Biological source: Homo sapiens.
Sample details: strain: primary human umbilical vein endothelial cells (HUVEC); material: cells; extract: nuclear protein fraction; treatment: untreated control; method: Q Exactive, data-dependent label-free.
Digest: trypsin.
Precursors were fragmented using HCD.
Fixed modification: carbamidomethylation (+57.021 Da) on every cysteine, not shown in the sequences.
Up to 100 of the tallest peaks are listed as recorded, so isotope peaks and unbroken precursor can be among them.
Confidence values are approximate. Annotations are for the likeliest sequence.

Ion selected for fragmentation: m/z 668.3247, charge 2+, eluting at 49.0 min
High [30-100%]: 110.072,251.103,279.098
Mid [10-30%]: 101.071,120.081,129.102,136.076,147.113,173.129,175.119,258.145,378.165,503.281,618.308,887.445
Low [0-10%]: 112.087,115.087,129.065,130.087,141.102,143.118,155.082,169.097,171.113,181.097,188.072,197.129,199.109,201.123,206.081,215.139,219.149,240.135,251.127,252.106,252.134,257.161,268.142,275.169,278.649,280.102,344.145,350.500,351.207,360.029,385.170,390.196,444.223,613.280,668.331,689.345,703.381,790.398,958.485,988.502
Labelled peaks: 101.071 = Imm-Q, 129.102 = y1-H2O, 130.087 = y1-NH3, 136.076 = Imm-Y, 141.102 = internal AP-CO, 143.118 = internal VA-CO, 147.113 = y1, 169.097 = internal AP, 171.113 = internal VA, 181.097 = internal PT-H2O, 199.109 = internal PT, 251.103 = a2, 252.106 = a2 13C, 257.161 = y2-H2O, 258.145 = y2-NH3, 275.169 = y2, 279.098 = b2, 280.102 = b2 13C, 344.145 = internal N[+0.9840]LD, 378.165 = b3, 385.170 = internal PTAN[+0.9840], 390.196 = y3, 444.223 = y8²⁺, 503.281 = y4, 613.280 = internal PTAN[+0.9840]LD, 618.308 = y5, 689.345 = y6, 790.398 = y7, 887.445 = y8, 958.485 = y9
Candidate sequences:
* DYVAPTAN[+0.9840]LDQK: firm
Mods: deamidation on N8 | Chemical formula: C58H90N14O22 | Monoisotopic mass: 1334.6354 Da | Precursor error: -0.4 ppm | Protein match: Staphylococcal nuclease domain-containing protein 1 (SND1, Q7KZF4) | Precursor neutral mass: 1334.635 Da | Residues the ladder does not order: D1-Y2